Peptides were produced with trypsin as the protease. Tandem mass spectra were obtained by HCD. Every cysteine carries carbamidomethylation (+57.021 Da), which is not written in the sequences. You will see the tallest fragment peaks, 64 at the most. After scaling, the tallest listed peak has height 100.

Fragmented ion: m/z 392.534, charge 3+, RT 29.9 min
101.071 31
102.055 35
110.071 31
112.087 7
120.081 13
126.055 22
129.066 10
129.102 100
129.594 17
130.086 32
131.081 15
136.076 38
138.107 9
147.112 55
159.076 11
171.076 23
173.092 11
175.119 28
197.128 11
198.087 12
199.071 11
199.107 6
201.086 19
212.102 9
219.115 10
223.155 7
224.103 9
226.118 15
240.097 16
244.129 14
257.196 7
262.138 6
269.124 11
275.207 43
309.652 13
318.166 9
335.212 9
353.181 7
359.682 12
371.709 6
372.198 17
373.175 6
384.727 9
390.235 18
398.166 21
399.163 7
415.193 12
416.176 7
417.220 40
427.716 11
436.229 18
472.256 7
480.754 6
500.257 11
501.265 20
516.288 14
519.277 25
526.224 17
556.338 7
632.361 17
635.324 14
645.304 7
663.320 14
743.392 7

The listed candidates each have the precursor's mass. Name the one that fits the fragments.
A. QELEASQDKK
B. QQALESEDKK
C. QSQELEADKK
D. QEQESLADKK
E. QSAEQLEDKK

QSAEQLEDKK, choice E. Matched b and y ions: 4 for A, 5 for B, 5 for C, 4 for D and 8 for E.

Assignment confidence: very strong, 99%
What each peak is: {"y1": 147.112, "y2": 275.207, "y2 2+": 138.107, "y3": 390.235, "y4": 519.277, "y5": 632.361, "y8 2+": 480.754, "b4": 416.176, "y1-H2O": 129.102, "y1-NH3": 130.086, "y2-H2O": 257.196, "y2-NH3 2+": 129.594, "y4-H2O": 501.265, "y6-NH3": 743.392, "y6-H2O 2+": 371.709, "y6-NH3 2+": 372.198, "y7-H2O 2+": 436.229, "b2-H2O": 198.087, "b2-NH3": 199.071, "b3-H2O": 269.124, "b4-H2O": 398.166, "b5-H2O": 526.224, "a1": 101.071, "Imm-E": 102.055}